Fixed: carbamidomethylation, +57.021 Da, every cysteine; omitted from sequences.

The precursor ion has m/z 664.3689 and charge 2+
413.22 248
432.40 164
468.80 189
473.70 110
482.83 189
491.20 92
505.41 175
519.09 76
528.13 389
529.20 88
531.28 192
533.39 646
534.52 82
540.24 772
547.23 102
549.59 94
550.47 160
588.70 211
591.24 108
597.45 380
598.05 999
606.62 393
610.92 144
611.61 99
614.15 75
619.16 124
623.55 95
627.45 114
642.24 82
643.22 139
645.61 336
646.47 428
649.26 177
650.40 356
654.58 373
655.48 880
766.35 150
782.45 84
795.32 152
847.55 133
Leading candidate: R(+6)GVTIK(+6)PTVDDD (speculative, 35%)
Precursor neutral mass: 1326.723 Da
Labelled peaks:
598.05: b11(2+)
655.48: prec-H2O(2+)
533.39: b5
505.41: a5 or y9(2+)
795.32: y7
643.22: y6-H2O
847.55: b8-H2O
534.52: b5 iso1

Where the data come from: Sample: Mus musculus. Sample details: strain: TtT/GF; material: cultured cells; silac mix: vehicle (light) and SB431542 TGFβ receptor I inhibitor (heavy); fraction: fraction 6. Cleavage enzyme: trypsin. Instrument used: LTQ Orbitrap. Low-resolution MS/MS; allow 0.5 m/z on fragment masses.